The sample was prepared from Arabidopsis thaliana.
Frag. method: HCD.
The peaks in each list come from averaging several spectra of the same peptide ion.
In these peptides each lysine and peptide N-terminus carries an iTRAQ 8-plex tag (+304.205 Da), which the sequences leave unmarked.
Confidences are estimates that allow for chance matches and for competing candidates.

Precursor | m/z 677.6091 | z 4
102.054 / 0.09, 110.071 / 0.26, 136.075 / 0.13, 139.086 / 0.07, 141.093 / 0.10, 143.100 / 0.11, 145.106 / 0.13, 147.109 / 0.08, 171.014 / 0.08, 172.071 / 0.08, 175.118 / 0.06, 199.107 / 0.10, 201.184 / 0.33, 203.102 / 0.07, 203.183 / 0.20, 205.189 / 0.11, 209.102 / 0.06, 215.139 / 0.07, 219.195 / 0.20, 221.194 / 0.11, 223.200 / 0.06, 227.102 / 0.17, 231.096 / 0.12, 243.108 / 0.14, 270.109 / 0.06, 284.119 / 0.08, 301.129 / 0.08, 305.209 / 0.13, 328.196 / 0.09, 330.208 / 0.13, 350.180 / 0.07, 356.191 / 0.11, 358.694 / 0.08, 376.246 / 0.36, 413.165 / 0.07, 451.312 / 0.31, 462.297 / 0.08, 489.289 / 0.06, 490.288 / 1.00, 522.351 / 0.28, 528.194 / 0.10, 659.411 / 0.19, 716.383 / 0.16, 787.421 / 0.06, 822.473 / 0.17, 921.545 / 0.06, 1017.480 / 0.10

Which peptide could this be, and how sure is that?
ANPEADDATEIAGNIVYHAK
Confidence in the match: high, 99%
Lower-ranked matches: n/a

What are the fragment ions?
y1: 451.312
y2: 522.351
y3: 659.411
y3^2: 330.208
y4: 822.473
y5: 921.545
b1: 376.246
b2: 490.288
b4: 716.383
b5: 787.421
b7: 1017.480
a2: 462.297
GN internal: 172.071
PE-28 internal: 199.107
TE-28 internal: 203.102
HA internal: 209.102
PE internal: 227.102
TE internal: 231.096
AGN internal: 243.108
YH internal: 301.129
IAGN internal: 356.191
PEAD internal: 413.165
PEADD internal: 528.194
imm. E: 102.054
imm. H: 110.071
imm. Y: 136.075
intact tag: 305.209

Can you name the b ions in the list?
b1, b2, b4, b5 and b7.